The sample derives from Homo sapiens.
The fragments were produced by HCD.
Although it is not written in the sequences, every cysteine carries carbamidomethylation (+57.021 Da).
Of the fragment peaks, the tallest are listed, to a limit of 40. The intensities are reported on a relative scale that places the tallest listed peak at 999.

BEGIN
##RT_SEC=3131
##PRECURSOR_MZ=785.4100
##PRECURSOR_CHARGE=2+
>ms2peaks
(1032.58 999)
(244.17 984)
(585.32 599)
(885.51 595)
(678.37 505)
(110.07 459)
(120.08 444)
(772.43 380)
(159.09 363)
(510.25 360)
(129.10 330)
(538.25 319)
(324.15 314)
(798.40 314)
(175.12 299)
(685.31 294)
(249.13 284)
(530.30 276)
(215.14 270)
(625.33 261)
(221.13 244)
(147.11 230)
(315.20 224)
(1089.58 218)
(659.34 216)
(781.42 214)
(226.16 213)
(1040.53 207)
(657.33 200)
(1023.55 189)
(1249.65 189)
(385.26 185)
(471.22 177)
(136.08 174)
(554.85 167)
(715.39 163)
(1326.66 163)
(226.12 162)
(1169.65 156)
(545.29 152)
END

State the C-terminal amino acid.
Lysine (K).

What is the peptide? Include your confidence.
{"VDWHFLLESQAPK": "99%"}

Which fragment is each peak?
| m/z | ion |
|---|---|
| 147.11 | y1 +K |
| 244.17 | y2 +P |
| 315.20 | y3 +A |
| 530.30 | y5 +SQ |
| 659.34 | y6 +E |
| 772.43 | y7 +L |
| 885.51 | y8 +L |
| 1032.58 | y9 +F |
| 1169.65 | y10 +H |
| 585.32 | y10²⁺ |
| 678.37 | y11²⁺ +W |
| 538.25 | b4 |
| 685.31 | b5 +F |
| 798.40 | b6 +L |
| 1040.53 | b8 +LE |
| 1326.66 | b11 +SQA |
| 129.10 | y1-H2O |
| 226.16 | y2-H2O |
| 510.25 | a4 |
| 324.15 | internal WH |
| 471.22 | internal WHF |
| 110.07 | immonium H |
| 120.08 | immonium F |
| 159.09 | immonium W |

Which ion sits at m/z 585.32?
m/z 585.32 is labelled y10²⁺, which refers to the last 10 residues (HFLLESQAPK), charge 2+.